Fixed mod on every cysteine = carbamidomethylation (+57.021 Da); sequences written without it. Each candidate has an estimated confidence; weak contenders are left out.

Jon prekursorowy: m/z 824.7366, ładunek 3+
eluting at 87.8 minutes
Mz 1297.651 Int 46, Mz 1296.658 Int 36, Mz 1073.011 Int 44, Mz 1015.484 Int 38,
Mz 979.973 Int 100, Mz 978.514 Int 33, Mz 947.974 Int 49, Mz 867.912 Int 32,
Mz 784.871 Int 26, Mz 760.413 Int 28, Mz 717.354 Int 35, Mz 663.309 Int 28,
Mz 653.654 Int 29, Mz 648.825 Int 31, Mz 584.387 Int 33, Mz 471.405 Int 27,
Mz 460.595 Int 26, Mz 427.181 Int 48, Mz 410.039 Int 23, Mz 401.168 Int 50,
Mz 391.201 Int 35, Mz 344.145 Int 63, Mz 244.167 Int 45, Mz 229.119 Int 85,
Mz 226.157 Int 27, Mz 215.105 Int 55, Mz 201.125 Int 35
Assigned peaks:
215.105: b2
226.157: y2-H2O
244.167: y2
344.145: int(DID)
391.201: y3
427.181: int(PDVD)
648.825: y10²⁺
663.309: int(PDVDVH)
717.354: y11²⁺
947.974: y16-CH4SO²⁺
979.973: y16²⁺
1015.484: y17²⁺
1073.011: y18²⁺
1296.658: y10
1297.651: y10 13C
Leading candidate: VDIDAPDVDVHGPDWHLK(+72.02)M(+15.99)PK [30%] / none of these [70%]
Precursor neutral mass: 2471.188 Da

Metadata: Derived from Homo sapiens. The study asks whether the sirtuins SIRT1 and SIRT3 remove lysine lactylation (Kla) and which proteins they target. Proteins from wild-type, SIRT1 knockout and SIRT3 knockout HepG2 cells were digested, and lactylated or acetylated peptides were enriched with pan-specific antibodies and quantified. The sample: strain: HepG2; material: cells; health: hepatoblastoma; genotype: SIRT1 knockout; extract: lysine lactylation peptide enrichment (pan anti-Kla). Digestion was done with trypsin. Spectra were recorded on Q Exactive HF using HCD fragmentation.